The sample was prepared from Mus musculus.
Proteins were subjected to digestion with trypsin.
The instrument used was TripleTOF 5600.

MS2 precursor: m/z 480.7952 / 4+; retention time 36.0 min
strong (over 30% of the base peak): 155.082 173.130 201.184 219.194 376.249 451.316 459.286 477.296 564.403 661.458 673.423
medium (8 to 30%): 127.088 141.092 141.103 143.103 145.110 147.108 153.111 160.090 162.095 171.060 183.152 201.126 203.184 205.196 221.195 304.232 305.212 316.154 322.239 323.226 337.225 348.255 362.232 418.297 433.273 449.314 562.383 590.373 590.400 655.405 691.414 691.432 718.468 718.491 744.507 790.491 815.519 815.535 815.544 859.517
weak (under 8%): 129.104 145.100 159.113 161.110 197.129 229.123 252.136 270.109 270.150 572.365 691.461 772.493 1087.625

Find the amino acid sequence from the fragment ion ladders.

A precursor at m/z 480.7952 with charge 4+ means a neutral mass of 1919.152 Da.

From the C-terminus, the y series, with water plus one proton (19.018) as its origin:
y1 451.316: +432.298 = K(+304.21)
y2 564.403: +113.087 = L/I
y3 661.458: +97.055 = P
y4 718.468: +57.010 = G
y5 815.535: +97.067 = P
From the last y ion up to MH+: 1104.62 = a gap, left open

b ladder as read from the N-terminus, with a proton (1.007) as the base:
b1 376.249: +375.242 = A with the terminal +304.21
b2 477.296: +101.047 = T
b3 590.373: +113.077 = L/I
b4 691.432: +101.059 = T
b5 790.491: +99.059 = V

b 790.491 plus y 815.535 differs from the neutral mass plus two protons by 315.14 = perhaps E + W (order unknown)

From these steps alone: [iTRAQ8plex]-ATLTV{315.14}PGPLK[iTRAQ8plex]. L = Leu or Ile.

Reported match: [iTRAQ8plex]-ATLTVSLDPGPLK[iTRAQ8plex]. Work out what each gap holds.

The gap of 315.14 is SLD, calculated 315.143.
Calculated mass 1919.155 Da; observed 1919.152 Da.

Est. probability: 99%
Ions assigned:
451.32	y1
564.40	y2
661.46	y3
718.47	y4
815.54	y5
376.25	b1
477.30	b2
590.37	b3
691.43	b4
790.49	b5
459.29	b2-H2O
572.37	b3-H2O
673.42	b4-H2O
772.49	b5-H2O
859.52	b6-H2O
1087.63	b8-H2O
348.26	a1
562.38	a3
127.09	internal PG-CO
155.08	internal PG
252.14	internal PGP
270.11	internal DPG
305.21	cleaved tag